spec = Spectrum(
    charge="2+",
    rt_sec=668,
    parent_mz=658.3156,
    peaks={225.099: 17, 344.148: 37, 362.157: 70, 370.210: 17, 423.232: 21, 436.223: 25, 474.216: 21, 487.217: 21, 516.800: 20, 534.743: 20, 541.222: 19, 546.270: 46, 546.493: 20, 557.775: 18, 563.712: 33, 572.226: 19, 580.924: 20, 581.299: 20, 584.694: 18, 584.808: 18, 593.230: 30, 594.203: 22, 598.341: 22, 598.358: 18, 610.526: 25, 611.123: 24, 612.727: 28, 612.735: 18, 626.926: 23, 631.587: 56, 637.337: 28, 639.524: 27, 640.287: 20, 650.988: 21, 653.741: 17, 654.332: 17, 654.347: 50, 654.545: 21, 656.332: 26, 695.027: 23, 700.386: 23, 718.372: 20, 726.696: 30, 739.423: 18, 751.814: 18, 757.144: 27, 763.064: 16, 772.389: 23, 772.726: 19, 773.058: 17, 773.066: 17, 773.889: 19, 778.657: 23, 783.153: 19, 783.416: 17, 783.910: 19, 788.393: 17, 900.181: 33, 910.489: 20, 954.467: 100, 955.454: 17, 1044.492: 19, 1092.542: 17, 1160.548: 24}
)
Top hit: SHHPADFTPAVH
Conf.: 90%
Other possibilities: none found
PTMs: none | Precursor mass error: +4.6 ppm | Backbone bonds with an ion: 4 of 11 | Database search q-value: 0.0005
Fragment annotation: b2 at 225.099, b3-H2O at 344.148, b3 at 362.157, y4 at 423.232, y10 2+ at 546.270, y9 at 954.467, b11 at 1160.548

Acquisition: organism=Mus musculus. No enzymatic digestion preceded the measurement of these peptides. What were the spectra measured on? timsTOF HT.